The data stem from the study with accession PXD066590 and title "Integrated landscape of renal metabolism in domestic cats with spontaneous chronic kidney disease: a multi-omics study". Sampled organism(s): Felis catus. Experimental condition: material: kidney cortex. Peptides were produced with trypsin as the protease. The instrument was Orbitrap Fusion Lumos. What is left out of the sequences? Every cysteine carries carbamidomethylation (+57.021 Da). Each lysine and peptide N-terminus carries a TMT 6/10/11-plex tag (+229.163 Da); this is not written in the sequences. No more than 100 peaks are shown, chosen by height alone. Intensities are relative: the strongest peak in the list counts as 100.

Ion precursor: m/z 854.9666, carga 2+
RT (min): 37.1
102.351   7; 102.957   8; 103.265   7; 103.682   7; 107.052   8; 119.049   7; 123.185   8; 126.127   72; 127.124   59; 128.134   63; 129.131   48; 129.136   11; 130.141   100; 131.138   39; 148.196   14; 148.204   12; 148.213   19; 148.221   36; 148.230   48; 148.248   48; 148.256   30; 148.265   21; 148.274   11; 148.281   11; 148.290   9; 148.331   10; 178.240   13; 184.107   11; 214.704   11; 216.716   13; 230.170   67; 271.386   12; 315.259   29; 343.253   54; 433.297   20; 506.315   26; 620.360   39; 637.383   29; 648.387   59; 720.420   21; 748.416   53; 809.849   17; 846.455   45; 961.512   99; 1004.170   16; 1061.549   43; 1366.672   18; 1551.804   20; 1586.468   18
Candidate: LYNQPTDSQGK (very strong)
Elemental formula: C69[13C]8H123N17[15N]2O24 | Calculated monoisotopic mass: 1707.9197 Da | Intensity explained: 67% | Bond coverage: 6 of 10 | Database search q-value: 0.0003 | Source protein: Solute carrier family 25 member 35 (SLC25A35, A0ABI8AJN5) | Location: 233-243 | Taxon: Felis catus | Precursor neutral mass: 1707.919 Da
Peak labels: reporter ion at 130.141 | y7 at 961.512 | reporter ion at 126.127 | cleaved tag at 230.170 | reporter ion at 128.134 | reporter ion at 127.124 | y4 at 648.387 | b1 at 343.253 | b4 at 748.416 | reporter ion at 129.131 | p-NH3^2 at 846.455 | b7 at 1061.549 | b3 at 620.360 | reporter ion at 131.138 | a1 at 315.259 | b2 at 506.315 | a4 at 720.420 | y2 at 433.297 | y10 at 1366.672 | reporter ion at 129.136